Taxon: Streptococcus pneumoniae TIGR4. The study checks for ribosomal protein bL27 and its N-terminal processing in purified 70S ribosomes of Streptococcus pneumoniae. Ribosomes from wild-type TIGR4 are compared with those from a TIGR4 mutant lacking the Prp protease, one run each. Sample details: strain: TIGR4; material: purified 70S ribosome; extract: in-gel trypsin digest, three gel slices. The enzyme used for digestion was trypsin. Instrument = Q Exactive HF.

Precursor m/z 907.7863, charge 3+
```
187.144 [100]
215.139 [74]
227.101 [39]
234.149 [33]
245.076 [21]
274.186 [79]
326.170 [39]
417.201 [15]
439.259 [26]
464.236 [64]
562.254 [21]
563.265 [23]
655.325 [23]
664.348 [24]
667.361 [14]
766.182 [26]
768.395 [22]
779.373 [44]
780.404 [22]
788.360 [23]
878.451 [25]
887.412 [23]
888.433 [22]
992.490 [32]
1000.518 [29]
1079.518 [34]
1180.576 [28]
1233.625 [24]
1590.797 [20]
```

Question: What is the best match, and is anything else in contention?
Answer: {"TLMTDPEVLILDEATSNVDTVTESK": "confident"}

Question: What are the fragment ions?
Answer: 187.14 (a2); 215.14 (b2); 227.10 (internal PE); 234.15 (y2); 245.08 (internal DE); 326.17 (internal PEV); 417.20 (internal DTVT); 439.26 (internal PEVL); 464.24 (y4); 562.25 (b5); 664.35 (y6); 779.37 (y7); 788.36 (b7); 878.45 (y8); 887.41 (b8); 992.49 (y9); 1000.52 (b9); 1079.52 (y10); 1180.58 (y11)

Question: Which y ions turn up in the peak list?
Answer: y2, y4, y6, y7, y8, y9, y10 and y11.

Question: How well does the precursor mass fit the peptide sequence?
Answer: A theoretical m/z of 907.7844 puts the error at +2.1 ppm.

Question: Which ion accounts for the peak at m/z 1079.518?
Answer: At m/z 1079.518 the ion is y10, which denotes the last 10 residues (SNVDTVTESK), charge 1+.